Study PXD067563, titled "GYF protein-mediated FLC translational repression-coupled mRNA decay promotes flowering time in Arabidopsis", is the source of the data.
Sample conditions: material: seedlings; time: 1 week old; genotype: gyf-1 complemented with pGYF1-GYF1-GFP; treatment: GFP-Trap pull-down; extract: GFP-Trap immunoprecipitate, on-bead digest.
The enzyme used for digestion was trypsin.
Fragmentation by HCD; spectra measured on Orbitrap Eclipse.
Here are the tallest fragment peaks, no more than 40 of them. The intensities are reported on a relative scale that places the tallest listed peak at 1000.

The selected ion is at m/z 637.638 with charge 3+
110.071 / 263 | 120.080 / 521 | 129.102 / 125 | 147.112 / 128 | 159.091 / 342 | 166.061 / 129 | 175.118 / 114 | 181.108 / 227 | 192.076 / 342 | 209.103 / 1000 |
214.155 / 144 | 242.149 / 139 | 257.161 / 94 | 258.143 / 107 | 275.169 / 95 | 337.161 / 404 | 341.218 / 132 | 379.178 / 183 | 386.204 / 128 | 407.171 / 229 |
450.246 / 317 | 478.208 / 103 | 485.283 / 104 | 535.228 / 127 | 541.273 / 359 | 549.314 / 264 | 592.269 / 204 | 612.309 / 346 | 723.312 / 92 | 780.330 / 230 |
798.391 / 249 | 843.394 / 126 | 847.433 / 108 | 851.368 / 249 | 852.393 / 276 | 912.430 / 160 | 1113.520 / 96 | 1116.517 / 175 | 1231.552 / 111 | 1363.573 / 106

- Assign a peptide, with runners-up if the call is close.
  AHQLVMDGFNWAHEQK, 99%

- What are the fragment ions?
  110.071 H immonium; 120.080 F immonium; 129.102 y1-H2O; 147.112 y1; 159.091 W immonium; 181.108 a2; 209.103 b2; 214.155 int. QL-CO; 242.149 int. QL; 257.161 y2-H2O; 258.143 y2-NH3; 275.169 y2; 337.161 b3; 341.218 int. QLV; 386.204 y3-H2O; 450.246 b4; 541.273 y4; 549.314 b5; 612.309 y5; 798.391 y6; 843.394 y14-NH3 2+; 852.393 b8; 912.430 y7; 1113.520 b10; 1116.517 y9; 1231.552 y10

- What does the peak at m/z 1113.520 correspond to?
  That peak, m/z 1113.520, is b10: the first 10 residues (AHQLVMDGFN), charge 1+.

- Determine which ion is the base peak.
  What appears at m/z 209.103 is b2, namely the first 2 residues (AH), charge 1+.